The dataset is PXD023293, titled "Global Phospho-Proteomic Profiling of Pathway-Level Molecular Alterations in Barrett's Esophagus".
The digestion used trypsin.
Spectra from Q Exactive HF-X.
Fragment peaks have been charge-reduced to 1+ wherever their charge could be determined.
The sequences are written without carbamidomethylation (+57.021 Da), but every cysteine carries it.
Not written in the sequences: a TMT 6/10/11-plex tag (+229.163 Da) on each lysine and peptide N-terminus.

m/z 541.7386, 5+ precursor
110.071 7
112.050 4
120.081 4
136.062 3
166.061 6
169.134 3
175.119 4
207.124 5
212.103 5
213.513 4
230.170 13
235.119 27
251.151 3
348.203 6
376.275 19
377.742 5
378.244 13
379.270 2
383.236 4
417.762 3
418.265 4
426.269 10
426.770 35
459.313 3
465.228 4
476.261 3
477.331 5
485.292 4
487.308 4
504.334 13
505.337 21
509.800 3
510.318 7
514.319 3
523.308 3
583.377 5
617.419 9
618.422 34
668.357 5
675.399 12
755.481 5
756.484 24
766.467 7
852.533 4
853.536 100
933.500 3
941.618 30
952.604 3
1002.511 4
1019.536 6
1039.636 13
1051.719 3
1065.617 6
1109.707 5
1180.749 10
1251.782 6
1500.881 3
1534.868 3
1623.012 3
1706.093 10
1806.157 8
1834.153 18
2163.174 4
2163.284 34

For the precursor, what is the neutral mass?
The neutral mass is 2703.657 Da, from (m/z − 1.00728) × 5.

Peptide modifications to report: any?
No reportable modification.

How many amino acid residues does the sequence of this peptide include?
Number of residues: 19.

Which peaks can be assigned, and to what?
376.275	y1 +K
504.334	y2 +Q
675.399	y5 +GGG
485.292	b3 +SPA
941.618	b5 +VK
1109.707	b7 +PA
1180.749	b8 +A
1251.782	b9 +A
1706.093	b11 +PK
1834.153	b12 +Q
487.308	y2-NH3
1806.157	a12
583.377	internal PKQ
230.170	intact tag

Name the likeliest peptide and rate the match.
SPAVKPAAAPKQPVGGGQK, 0.99

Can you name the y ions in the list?
y1, y2 and y5.

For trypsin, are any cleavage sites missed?
1 skipped, after K11.

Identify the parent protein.
Nucleolar and coiled-body phosphoprotein 1 (NOLC1, Q14978), residues 397 to 415.